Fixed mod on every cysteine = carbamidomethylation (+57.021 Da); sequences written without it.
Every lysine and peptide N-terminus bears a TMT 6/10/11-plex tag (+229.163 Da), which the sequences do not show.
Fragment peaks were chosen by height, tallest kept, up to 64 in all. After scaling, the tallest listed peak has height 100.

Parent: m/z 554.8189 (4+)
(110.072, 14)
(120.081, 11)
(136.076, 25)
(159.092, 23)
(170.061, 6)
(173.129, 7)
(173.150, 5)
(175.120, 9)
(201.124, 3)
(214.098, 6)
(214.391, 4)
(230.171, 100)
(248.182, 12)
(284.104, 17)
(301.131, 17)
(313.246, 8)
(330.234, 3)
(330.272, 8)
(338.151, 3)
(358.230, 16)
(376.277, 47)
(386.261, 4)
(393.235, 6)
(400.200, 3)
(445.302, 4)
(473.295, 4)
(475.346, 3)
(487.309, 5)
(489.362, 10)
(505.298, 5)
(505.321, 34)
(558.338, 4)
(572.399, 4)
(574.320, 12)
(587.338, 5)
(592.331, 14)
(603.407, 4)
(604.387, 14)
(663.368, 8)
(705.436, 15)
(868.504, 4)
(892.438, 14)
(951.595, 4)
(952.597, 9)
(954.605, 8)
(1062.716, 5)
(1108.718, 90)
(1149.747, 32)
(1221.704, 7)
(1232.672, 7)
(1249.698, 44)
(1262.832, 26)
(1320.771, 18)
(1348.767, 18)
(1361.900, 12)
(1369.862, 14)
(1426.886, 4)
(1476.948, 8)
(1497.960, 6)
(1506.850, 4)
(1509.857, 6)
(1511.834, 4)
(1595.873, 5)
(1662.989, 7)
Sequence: QFSANDKVYTVEK [99%]
Mods: only the fixed ones
Formula: C92[13C]12H165N20[15N]3O29
Share of listed intensity explained: 50%
Bonds covered: 11 of 12
From protein: Phosphoglucomutase-1 (PGM1, P36871)
Position in protein: 458-470
Observed mass: 2215.246 Da
Stretches of unproven order: N5-D6
Fragment ions: 120.081 = imm(F), 136.076 = imm(Y), 230.171 = tag ion, 330.234 = a1, 358.230 = b1, 376.277 = y1, 487.309 = y2-H2O, 505.298 = b2, 505.321 = y2, 574.320 = b3-H2O, 587.338 = NDK internal, 592.331 = b3, 604.387 = y3, 663.368 = b4, 705.436 = y4, 868.504 = y5, 892.438 = b6, 1221.704 = a7, 1232.672 = b7-NH3, 1249.698 = b7, 1320.771 = a8, 1348.767 = b8, 1511.834 = b9

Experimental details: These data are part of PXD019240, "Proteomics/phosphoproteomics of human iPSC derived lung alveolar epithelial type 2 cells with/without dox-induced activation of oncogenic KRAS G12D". Sampled organism(s): Homo sapiens. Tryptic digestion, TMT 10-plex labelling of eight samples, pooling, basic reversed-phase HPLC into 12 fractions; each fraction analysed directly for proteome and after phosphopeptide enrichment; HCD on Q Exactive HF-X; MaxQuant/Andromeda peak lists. The sample: strain: iPSC line with NKX2-1 GFP and SFTPC tdTomato reporters; material: iPSC-derived alveolar epithelial type 2 cells; genotype: doxycycline-inducible KRAS G12D in AAVS1; extract: whole proteome; tmt mix: doxycycline vs vehicle. Proteins were digested with trypsin. Mass spectrometer: Q Exactive HF-X. Note that fragments of known charge are reported as if singly charged.